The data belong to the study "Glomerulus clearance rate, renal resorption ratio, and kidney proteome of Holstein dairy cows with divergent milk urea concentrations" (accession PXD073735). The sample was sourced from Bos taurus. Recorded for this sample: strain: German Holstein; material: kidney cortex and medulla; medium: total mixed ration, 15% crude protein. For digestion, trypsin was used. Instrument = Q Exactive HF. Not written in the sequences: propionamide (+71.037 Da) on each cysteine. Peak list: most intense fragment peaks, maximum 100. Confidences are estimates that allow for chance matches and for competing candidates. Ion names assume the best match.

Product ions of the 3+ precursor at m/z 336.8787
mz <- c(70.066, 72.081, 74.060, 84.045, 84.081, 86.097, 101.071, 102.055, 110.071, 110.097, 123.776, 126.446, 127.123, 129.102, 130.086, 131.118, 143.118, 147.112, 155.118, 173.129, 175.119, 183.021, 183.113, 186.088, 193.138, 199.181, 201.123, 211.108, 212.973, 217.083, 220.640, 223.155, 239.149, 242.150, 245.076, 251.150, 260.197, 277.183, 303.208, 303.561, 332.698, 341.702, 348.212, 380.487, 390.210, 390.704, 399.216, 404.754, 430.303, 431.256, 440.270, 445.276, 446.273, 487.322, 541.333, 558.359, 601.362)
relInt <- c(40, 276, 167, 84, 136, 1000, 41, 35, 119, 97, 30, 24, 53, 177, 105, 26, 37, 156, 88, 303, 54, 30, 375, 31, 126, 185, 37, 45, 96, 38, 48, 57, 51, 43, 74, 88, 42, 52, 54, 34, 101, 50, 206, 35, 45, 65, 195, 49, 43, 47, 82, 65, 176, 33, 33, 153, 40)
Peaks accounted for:
147.112 → y(1)
74.060 → y(1)^2+
487.322 → y(5)
558.359 → y(6)
348.212 → y(7)^2+
404.754 → y(8)^2+
201.123 → b(2)
129.102 → y(1)-18
130.086 → y(1)-17
541.333 → y(6)-17
183.113 → b(2)-18
173.129 → a(2)
223.155 → internal LH-28
242.150 → internal ALG
251.150 → internal LH
72.081 → immonium V
84.081 → immonium K-17
86.097 → immonium L/I
110.071 → immonium H
Sequence: TVLHAALGVK
Posterior probability: 99%
Alternatives: none
PTMs: none; Calculated mass: 1007.6128 Da; Mass error: +1.5 ppm; Matched intensity: 59%; Bond coverage: 5 of 9; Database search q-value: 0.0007; Protein: Alsin (ALS2, F1MDF3); Neutral mass: 1007.614 Da; Stretches of unproven order: T1-V2, A6-V9